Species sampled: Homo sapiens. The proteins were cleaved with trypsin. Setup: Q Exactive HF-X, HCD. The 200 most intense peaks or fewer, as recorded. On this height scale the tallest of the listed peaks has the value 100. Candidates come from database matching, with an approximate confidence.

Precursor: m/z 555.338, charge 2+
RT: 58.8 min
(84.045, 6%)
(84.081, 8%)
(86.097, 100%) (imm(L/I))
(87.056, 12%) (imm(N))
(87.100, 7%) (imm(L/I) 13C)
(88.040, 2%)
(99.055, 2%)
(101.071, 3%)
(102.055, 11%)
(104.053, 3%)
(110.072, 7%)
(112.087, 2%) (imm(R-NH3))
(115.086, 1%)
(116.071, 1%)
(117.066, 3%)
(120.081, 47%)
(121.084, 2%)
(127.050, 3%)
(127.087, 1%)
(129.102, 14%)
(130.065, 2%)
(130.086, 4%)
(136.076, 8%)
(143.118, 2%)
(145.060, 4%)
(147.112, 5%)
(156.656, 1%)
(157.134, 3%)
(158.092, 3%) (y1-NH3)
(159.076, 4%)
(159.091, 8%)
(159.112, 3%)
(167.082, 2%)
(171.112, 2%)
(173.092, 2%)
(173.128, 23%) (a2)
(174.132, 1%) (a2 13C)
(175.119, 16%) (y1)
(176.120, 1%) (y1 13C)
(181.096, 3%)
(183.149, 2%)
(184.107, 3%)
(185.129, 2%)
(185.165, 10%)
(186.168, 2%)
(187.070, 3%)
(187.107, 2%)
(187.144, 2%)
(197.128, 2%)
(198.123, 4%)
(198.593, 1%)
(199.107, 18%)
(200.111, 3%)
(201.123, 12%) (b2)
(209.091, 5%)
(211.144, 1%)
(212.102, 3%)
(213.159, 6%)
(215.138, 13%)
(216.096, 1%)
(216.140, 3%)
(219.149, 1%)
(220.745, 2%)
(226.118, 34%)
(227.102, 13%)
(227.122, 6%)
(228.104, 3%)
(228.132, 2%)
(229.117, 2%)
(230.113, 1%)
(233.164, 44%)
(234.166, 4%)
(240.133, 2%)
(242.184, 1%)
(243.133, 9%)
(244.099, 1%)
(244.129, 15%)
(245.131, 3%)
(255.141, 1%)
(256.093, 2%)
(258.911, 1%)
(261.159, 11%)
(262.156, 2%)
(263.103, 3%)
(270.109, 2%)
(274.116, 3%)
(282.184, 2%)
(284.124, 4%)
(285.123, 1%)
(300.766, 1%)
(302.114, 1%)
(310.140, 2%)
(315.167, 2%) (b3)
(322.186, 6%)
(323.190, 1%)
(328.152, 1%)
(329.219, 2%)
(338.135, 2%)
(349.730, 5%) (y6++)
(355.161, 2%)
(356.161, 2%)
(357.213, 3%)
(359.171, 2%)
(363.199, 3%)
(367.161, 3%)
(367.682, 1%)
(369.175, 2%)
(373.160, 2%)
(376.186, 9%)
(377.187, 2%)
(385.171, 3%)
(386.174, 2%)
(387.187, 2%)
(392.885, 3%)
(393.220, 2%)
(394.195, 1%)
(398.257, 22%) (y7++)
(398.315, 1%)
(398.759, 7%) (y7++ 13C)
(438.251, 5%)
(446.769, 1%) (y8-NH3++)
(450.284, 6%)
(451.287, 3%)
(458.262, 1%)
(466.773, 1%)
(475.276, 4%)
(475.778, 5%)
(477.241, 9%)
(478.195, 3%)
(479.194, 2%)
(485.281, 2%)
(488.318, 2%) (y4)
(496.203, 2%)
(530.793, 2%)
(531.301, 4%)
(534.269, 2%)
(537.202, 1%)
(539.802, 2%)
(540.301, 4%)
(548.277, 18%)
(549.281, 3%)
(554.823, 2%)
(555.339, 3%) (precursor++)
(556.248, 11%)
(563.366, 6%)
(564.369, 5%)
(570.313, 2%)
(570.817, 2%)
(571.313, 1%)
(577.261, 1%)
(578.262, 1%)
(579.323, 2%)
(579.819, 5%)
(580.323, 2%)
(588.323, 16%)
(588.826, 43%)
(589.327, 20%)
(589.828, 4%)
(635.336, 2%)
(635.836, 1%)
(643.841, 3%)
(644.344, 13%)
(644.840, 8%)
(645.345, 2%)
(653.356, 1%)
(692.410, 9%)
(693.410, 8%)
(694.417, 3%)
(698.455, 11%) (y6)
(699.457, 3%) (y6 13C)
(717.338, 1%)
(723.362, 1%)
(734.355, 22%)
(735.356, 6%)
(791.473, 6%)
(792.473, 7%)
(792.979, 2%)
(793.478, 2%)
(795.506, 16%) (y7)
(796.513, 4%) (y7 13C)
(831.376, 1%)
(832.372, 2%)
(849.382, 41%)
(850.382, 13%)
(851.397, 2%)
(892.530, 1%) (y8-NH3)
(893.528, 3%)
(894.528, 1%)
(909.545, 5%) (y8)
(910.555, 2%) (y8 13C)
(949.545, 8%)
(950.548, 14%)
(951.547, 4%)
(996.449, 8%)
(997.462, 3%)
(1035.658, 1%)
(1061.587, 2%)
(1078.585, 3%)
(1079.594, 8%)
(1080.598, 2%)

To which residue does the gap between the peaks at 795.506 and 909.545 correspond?
Peak-to-peak difference 114.039; matches asparagine (N), residue mass 114.043.

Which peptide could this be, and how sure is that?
{"SLNPPLTIVR": "confident, 98%"}
Looks chimeric with: GSVLEPEGTVEIKFR, 3+, precursor 554.30. Ions: 145.060 = b2, 244.129 = b3, 322.186 = y2, 357.213 = b4, 450.284 = y3, 563.366 = y4, 692.410 = y5, 791.473 = y6, 949.545 = y8, 1078.585 = y9